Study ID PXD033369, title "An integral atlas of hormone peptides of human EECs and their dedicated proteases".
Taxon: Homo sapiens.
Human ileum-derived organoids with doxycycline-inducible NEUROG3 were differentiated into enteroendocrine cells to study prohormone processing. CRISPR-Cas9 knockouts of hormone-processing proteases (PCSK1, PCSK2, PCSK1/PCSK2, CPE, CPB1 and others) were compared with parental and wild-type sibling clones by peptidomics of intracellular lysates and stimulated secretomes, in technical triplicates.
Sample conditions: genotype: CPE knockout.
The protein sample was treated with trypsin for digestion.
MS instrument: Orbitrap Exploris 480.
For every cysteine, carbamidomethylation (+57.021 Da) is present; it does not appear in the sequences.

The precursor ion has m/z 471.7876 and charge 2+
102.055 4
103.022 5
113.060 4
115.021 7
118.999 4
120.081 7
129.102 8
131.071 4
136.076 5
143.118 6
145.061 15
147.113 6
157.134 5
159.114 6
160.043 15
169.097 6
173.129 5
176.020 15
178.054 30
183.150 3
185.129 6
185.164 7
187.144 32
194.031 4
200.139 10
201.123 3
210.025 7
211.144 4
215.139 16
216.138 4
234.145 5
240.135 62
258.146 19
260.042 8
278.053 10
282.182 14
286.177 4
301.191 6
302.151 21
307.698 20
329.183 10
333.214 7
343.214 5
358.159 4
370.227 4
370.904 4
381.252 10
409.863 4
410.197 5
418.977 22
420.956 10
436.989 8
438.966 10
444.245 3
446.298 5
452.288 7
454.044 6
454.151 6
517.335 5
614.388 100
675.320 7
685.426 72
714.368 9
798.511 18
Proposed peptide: (+43.01)-TIAPALVSK - highly likely
Modified residues: carbamylation on the N-terminus
Chemical formula: C42H75N11O13
Theoretical neutral mass: 941.5546 Da
Error: +6.4 ppm
Explained intensity: 55%
Backbone bonds with an ion: 8 of 8
Protein: Alpha-enolase (ENO1, P06733)
Measured neutral mass: 941.561 Da
Residues the ladder does not order: none
Assigned peaks: [(614.388, "y(6)"), (685.426, "y(7)"), (240.135, "b(2)-H2O"), (307.698, "y(6)++"), (258.146, "b(2)"), (798.511, "y(8)"), (215.139, "y(4)-NH3++"), (145.061, "b(1)"), (282.182, "int. IAP"), (329.183, "b(3)"), (381.252, "int. PALV"), (129.102, "y(1)-H2O"), (333.214, "y(3)"), (185.129, "int. IA"), (301.191, "a(3)"), (169.097, "int. AP"), (147.113, "y(1)"), (157.134, "int. IA-CO"), (234.145, "y(2)"), (517.335, "y(5)"), (343.214, "y(7)++"), (446.298, "y(4)")]